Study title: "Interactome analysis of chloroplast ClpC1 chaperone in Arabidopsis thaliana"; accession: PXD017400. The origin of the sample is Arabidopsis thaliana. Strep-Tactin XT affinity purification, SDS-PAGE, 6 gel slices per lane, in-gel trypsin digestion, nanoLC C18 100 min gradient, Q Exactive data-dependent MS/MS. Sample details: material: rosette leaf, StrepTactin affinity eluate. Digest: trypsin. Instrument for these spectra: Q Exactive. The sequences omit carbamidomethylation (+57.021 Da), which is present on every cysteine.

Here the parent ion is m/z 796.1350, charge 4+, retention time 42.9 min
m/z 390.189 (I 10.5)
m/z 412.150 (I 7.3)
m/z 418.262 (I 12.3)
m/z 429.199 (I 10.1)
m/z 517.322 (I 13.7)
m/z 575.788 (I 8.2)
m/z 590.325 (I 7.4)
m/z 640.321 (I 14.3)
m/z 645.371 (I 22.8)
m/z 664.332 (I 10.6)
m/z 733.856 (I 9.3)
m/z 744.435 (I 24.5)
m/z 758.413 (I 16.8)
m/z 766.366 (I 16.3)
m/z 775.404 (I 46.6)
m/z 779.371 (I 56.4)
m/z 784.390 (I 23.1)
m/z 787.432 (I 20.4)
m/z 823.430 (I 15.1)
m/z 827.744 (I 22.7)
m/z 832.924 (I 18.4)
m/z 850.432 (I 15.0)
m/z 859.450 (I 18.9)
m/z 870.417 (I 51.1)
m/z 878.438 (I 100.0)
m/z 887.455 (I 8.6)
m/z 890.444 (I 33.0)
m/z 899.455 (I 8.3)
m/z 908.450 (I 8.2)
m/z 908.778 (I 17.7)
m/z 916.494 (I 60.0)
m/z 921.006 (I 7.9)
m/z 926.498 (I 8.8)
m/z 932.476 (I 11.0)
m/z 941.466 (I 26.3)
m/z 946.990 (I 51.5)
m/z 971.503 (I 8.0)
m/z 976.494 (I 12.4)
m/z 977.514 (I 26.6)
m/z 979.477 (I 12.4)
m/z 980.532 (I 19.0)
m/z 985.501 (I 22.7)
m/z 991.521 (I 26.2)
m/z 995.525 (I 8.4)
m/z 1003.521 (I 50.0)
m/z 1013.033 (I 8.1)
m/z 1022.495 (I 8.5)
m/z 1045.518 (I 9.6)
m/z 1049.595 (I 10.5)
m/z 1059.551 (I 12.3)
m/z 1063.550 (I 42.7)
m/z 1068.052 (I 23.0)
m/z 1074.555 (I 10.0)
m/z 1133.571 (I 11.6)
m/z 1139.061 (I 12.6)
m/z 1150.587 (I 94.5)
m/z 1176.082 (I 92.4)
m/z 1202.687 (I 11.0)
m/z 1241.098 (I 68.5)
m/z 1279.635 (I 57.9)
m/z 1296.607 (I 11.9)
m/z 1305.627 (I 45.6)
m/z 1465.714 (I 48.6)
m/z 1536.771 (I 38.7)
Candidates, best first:
1. TQETLEEGCQLIDKAWESFGDVQVKDR (99%)
Mods: only the fixed ones; Calculated monoisotopic mass: 3180.5034 Da; Error: +2.4 ppm; Intensity explained: 50%; Bonds covered: 15 of 26; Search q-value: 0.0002; Protein: Succinate dehydrogenase [ubiquinone] flavoprotein subunit 1, mitochondrial (SDH1-1, O82663); Position in protein: 518-544; Precursor neutral mass: 3180.511 Da; Order not fixed by the main ion series: T1-L5, G8-Q10, Q23-R27
Interpreted peaks:
m/z 390.189 (I 10.5) ?
m/z 412.150 (I 7.3) ?
m/z 418.262 (I 12.3) ?
m/z 429.199 (I 10.1) LEEG internal
m/z 517.322 (I 13.7) ?
m/z 575.788 (I 8.2) y10++
m/z 590.325 (I 7.4) ?
m/z 640.321 (I 14.3) y11++
m/z 645.371 (I 22.8) y5
m/z 664.332 (I 10.6) ?
m/z 733.856 (I 9.3) ?
m/z 744.435 (I 24.5) y6
m/z 758.413 (I 16.8) ?
m/z 766.366 (I 16.3) ?
m/z 775.404 (I 46.6) ?
m/z 779.371 (I 56.4) ?
m/z 784.390 (I 23.1) y20+++
m/z 787.432 (I 20.4) ?
m/z 823.430 (I 15.1) ?
m/z 827.744 (I 22.7) ?
m/z 832.924 (I 18.4) y14++
m/z 850.432 (I 15.0) ?
m/z 859.450 (I 18.9) y7
m/z 870.417 (I 51.1) y22+++
m/z 878.438 (I 100.0) ?
m/z 887.455 (I 8.6) ?
m/z 890.444 (I 33.0) y15++
m/z 899.455 (I 8.3) y8-NH3
m/z 908.450 (I 8.2) ?
m/z 908.778 (I 17.7) ?
m/z 916.494 (I 60.0) y8
m/z 921.006 (I 7.9) ?
m/z 926.498 (I 8.8) ?
m/z 932.476 (I 11.0) ?
m/z 941.466 (I 26.3) ?
m/z 946.990 (I 51.5) y16++
m/z 971.503 (I 8.0) ?
m/z 976.494 (I 12.4) ?
m/z 977.514 (I 26.6) ?
m/z 979.477 (I 12.4) ?
m/z 980.532 (I 19.0) ?
m/z 985.501 (I 22.7) ?
m/z 991.521 (I 26.2) ?
m/z 995.525 (I 8.4) ?
m/z 1003.521 (I 50.0) y17++
m/z 1013.033 (I 8.1) ?
m/z 1022.495 (I 8.5) ?
m/z 1045.518 (I 9.6) ?
m/z 1049.595 (I 10.5) ?
m/z 1059.551 (I 12.3) ?
m/z 1063.550 (I 42.7) y9
m/z 1068.052 (I 23.0) ?
m/z 1074.555 (I 10.0) ?
m/z 1133.571 (I 11.6) y10-NH3
m/z 1139.061 (I 12.6) y19-NH3++
m/z 1150.587 (I 94.5) y10
m/z 1176.082 (I 92.4) y20++
m/z 1202.687 (I 11.0) ?
m/z 1241.098 (I 68.5) ?
m/z 1279.635 (I 57.9) y11
m/z 1296.607 (I 11.9) y22-NH3++
m/z 1305.627 (I 45.6) ?
m/z 1465.714 (I 48.6) y12
m/z 1536.771 (I 38.7) y13